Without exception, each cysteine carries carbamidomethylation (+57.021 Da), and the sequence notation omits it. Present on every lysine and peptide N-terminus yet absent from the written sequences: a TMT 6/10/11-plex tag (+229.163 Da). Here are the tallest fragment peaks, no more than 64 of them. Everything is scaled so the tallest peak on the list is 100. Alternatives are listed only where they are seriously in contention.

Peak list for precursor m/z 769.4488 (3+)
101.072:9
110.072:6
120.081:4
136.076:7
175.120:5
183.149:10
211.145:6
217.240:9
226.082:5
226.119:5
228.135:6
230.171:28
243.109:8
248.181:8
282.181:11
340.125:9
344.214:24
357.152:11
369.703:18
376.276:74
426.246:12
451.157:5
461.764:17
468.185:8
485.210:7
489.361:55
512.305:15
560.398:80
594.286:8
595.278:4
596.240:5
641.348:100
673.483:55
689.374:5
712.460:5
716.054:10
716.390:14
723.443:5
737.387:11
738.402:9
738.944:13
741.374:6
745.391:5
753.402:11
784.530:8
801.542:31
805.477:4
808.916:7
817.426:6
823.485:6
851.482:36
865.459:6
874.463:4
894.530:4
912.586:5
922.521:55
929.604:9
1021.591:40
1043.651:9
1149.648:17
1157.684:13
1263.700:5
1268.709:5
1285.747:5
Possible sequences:
1) NPAEPIAVQNNQQLALK (99%)
Modifications: only the fixed ones | Formula: C96[13C]8H174N26[15N]2O30 | Error: +3.7 ppm | Share of listed intensity explained: 74% | Bond coverage: 15 of 16 | Neutral mass: 2305.325 Da
What each peak is: immonium Q at 101.072, internal PI-CO at 183.149, internal PI at 211.145, internal VQ at 228.135, tag ion at 230.171, internal QN at 243.109, internal PIA at 282.181, b1 at 344.214, internal QNN at 357.152, y1 at 376.276, internal QNNQ at 485.210, y2 at 489.361, b3 at 512.305, y3 at 560.398, b4 at 641.348, y4 at 673.483, b5 at 738.402, y5 at 801.542, a6 at 823.485, b6 at 851.482, a7 at 894.530, b7 at 922.521, y6 at 929.604, b8 at 1021.591, y7 at 1043.651, b9 at 1149.648, y8 at 1157.684, b10 at 1263.700, y9-NH3 at 1268.709, y9 at 1285.747

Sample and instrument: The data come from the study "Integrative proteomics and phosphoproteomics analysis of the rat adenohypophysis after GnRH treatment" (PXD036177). The specimen is from Rattus norvegicus. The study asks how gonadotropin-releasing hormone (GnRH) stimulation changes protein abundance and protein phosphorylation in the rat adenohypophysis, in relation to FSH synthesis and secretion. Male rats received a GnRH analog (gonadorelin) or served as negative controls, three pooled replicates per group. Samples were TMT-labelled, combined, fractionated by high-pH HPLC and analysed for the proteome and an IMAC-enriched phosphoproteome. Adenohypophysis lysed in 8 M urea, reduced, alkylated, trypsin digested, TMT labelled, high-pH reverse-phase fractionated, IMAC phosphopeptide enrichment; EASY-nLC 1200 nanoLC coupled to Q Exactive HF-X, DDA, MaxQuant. Sample conditions: material: adenohypophysis; multiplexed conditions: negative control and GnRH (gonadorelin) treated. The sample was digested using trypsin. Precursor fragmentation: HCD.